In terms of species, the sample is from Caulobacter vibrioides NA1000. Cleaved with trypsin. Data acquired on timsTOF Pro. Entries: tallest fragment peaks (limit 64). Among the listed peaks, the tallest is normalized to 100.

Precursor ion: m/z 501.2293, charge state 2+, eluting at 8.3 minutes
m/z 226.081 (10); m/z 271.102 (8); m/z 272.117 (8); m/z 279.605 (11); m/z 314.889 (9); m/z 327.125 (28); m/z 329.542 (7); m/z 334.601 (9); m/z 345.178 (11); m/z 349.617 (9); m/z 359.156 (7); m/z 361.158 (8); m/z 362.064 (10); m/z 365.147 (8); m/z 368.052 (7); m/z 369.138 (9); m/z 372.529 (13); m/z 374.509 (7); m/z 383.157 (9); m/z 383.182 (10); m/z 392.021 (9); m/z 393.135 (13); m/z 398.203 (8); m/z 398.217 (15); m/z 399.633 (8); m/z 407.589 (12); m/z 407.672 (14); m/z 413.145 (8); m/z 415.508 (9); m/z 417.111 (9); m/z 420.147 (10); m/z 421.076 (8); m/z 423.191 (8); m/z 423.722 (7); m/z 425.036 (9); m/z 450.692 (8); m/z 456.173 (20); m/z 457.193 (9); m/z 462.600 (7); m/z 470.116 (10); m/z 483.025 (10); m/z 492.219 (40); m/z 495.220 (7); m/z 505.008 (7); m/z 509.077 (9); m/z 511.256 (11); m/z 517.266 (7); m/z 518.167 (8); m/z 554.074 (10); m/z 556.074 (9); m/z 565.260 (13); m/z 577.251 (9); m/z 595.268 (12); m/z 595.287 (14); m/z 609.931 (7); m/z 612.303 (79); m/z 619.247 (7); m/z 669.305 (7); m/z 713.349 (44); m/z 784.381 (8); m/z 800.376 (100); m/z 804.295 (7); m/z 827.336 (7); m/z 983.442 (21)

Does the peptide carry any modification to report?
No, nothing to report.

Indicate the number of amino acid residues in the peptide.
9 amino acid residues.

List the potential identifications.
SNSTTNSYK
Chance of being right: 98%

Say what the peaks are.
800.38,y7
612.30,y5
713.35,y6
492.22,p-H2O(2+)
595.27,y5-NH3
511.26,y4
271.10,b3-H2O
365.15,int NSY

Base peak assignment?
m/z 800.376 is assigned as y7, that is, the last 7 residues (STTNSYK), charge 1+.

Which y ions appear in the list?
y4, y5, y6 and y7.

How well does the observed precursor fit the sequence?
The calculated m/z is 501.2304, so the error is -2.1 ppm.

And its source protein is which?
Glutamine synthetase (glnA, A0A0H3C9D7), residues 313 to 321.